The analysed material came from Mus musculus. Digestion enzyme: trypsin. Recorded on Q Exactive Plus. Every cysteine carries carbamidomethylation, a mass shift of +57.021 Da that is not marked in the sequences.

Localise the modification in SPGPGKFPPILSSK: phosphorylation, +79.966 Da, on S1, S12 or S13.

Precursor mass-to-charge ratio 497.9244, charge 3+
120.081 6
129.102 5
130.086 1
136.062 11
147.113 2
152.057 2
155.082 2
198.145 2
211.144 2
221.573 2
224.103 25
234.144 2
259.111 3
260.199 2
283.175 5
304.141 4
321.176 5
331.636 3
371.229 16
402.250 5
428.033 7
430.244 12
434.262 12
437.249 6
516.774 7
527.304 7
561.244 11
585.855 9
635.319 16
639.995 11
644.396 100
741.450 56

Supporting ion data: y(7)^2 at 371.229, y(6) at 644.396 and y(7) at 741.450. Fit: S1, not S12. On the basis of y(7)^2 at 371.229, y(6) at 644.396 and y(7) at 741.450, the site that fits is S1, not S13. Localized to S1: S[Phospho]PGPGKFPPILSSK.

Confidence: secure, 99%
Assignments: imm F = 120.081 | y(1)-H2O = 129.102 | y(1)-NH3 = 130.086 | y(1) = 147.113 | int(PG) = 155.082 | int(PI) = 211.144 | b(3)-H3PO4 = 224.103 | y(2) = 234.144 | int(PGK) = 283.175 | y(3) = 321.176 | y(7)^2 = 371.229 | int(PGKF) = 430.244 | y(4) = 434.262 | int(PGPGK) = 437.249 | y(11)^2 = 585.855 | y(6) = 644.396 | y(7) = 741.450